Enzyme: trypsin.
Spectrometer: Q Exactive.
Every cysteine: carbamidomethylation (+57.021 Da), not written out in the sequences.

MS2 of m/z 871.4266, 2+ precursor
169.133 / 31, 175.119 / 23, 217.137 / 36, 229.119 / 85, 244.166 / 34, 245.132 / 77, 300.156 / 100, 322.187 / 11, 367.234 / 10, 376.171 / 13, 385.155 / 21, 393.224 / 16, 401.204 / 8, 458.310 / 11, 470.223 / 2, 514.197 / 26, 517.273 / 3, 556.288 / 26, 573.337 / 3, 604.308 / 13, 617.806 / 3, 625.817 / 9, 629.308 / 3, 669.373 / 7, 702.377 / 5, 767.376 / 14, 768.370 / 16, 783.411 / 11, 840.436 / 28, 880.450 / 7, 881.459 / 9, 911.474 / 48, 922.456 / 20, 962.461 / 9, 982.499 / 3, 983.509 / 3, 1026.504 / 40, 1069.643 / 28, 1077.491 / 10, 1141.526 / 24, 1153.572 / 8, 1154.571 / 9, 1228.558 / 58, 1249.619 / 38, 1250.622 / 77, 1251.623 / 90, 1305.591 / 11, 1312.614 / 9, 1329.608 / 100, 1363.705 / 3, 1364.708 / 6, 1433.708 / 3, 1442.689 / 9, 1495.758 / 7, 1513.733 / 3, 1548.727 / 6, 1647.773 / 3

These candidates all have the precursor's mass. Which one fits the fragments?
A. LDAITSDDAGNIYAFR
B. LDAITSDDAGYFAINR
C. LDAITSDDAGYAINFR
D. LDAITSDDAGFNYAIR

(A)

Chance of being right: 99%
What each peak is:
* 175.119 = y1
* 229.119 = b2
* 300.156 = b3
* 322.187 = y2
* 393.224 = y3
* 401.204 = DAIT internal
* 556.288 = y4
* 669.373 = y5
* 783.411 = y6
* 840.436 = y7
* 911.474 = y8
* 1026.504 = y9
* 1141.526 = y10
* 1228.558 = y11
* 1329.608 = y12
* 1442.689 = y13
* 1513.733 = y14